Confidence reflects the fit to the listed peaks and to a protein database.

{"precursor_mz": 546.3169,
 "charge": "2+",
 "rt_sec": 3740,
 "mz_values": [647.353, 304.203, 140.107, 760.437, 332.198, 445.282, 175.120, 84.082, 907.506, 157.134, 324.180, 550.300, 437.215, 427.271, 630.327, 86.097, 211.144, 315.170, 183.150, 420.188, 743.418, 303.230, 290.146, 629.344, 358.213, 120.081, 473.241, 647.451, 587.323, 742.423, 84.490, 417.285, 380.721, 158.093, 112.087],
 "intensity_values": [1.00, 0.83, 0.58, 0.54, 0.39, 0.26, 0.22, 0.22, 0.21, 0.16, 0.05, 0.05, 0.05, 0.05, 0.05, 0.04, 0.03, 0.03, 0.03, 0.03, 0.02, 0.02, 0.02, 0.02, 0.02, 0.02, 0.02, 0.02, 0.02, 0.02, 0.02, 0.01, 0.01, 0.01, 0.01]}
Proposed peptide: K(+56.03)FLPLFDR
Conf.: fairly high
Elemental formula: C54H82N12O12 | Theoretical neutral mass: 1090.6175 Da | Share of listed intensity explained: 82% | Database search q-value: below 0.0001 | Protein: 10 kDa heat shock protein, mitochondrial (HSPE1, P61604) | Protein positions: 8-15 | Taxon: Homo sapiens | Order not fixed by the main ion series: none
Assignments:
imm L/I: 86.097
imm R-NH3: 112.087
imm F: 120.081
a1: 157.134
y1-NH3: 158.093
y1: 175.120
int(LP-CO): 183.150
int(LP): 211.144
y2: 290.146
a2: 304.203
b2-NH3: 315.170
y5++: 324.180
b2: 332.198
int(FLP): 358.213
y6++: 380.721
a3: 417.285
y3-NH3: 420.188
b3-H2O: 427.271
y3: 437.215
b3: 445.282
int(PLFD): 473.241
y4: 550.300
y5-H2O: 629.344
y5-NH3: 630.327
y5: 647.353
y6-H2O: 742.423
y6: 760.437
y7: 907.506

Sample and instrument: The biological material was derived from Homo sapiens. The sample: strain: U2OS; material: cells (histone gel bands from total extract). The protease here was trypsin. Fragmentation: HCD; instrument: Q Exactive HF.